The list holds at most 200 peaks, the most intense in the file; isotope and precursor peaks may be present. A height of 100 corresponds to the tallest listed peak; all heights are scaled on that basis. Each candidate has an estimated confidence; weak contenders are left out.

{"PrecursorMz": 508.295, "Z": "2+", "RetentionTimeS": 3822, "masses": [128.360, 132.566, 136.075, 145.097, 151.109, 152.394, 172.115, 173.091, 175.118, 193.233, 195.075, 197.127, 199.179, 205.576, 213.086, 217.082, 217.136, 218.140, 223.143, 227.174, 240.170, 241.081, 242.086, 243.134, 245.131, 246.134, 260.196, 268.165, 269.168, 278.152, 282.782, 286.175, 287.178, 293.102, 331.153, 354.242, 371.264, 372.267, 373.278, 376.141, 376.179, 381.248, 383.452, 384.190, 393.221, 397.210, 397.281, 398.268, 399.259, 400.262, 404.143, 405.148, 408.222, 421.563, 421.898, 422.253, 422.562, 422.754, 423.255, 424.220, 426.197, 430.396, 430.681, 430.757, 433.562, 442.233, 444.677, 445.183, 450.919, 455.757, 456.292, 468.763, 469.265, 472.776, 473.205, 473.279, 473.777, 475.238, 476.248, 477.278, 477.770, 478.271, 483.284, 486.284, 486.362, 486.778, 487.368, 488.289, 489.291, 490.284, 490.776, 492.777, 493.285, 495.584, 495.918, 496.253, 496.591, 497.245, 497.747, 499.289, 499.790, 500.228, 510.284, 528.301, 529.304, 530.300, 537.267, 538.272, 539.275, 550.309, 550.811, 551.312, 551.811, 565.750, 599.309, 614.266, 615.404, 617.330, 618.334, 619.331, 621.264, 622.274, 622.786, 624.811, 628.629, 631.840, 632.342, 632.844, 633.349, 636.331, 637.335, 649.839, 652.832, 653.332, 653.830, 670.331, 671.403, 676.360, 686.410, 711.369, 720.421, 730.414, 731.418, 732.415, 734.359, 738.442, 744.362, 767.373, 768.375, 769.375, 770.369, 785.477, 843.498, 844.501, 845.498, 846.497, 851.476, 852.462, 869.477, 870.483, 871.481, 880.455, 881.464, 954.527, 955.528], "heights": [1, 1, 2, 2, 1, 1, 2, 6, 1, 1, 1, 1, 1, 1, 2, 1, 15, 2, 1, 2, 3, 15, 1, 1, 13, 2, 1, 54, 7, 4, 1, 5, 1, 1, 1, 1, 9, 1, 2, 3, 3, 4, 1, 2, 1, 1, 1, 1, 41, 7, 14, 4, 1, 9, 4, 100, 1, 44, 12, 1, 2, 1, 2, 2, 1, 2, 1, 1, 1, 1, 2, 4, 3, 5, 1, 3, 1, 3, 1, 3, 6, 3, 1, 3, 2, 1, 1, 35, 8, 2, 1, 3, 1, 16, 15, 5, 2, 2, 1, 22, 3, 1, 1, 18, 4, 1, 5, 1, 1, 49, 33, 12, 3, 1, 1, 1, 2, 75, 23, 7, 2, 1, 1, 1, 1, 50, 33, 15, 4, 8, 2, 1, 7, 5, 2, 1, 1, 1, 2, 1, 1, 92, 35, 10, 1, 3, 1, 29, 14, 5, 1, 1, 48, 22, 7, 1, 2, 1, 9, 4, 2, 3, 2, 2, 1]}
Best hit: ATILEPIMK 99%
Monoisotopic mass: 1014.5784 Da; Share of listed intensity explained: 61%; Backbone bonds with an ion: 7 of 8; Observed mass: 1014.575 Da; Stretches of unproven order: P6-I7
Identified fragments: 278.152 -> y2; 488.289 -> y4; 617.330 -> y5; 730.414 -> y6; 843.498 -> y7; 422.253 -> y7++; 472.776 -> y8++; 173.091 -> b2; 286.175 -> b3; 399.259 -> b4; 528.301 -> b5; 738.442 -> b7; 869.477 -> b8; 268.165 -> b3-H2O; 381.248 -> b4-H2O; 720.421 -> b7-H2O; 145.097 -> a2; 371.264 -> a4; 499.289 -> p-H2O++; 199.179 -> internal-IL-CO; 217.136 -> internal-IM-CO; 227.174 -> internal-IL; 243.134 -> internal-LE; 245.131 -> internal-IM; 218.140 -> internal-IM-CO 13C; 246.134 -> internal-IM 13C; 269.168 -> b3-H2O 13C; 287.178 -> b3 13C; 372.267 -> a4 13C; 400.262 -> b4 13C; 422.754 -> y7++ 13C; 423.255 -> y7++ 13C2; 473.279 -> y8++ 13C; 473.777 -> y8++ 13C2; 489.291 -> y4 13C; 499.790 -> p-H2O++ 13C; 529.304 -> b5 13C; 618.334 -> y5 13C; 619.331 -> y5 13C2; 731.418 -> y6 13C; 732.415 -> y6 13C2; 844.501 -> y7 13C; 845.498 -> y7 13C2; 846.497 -> y7 13C3; 870.483 -> b8 13C; 871.481 -> b8 13C2

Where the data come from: The protease used was trypsin. Measured on LTQ Orbitrap Velos (CID).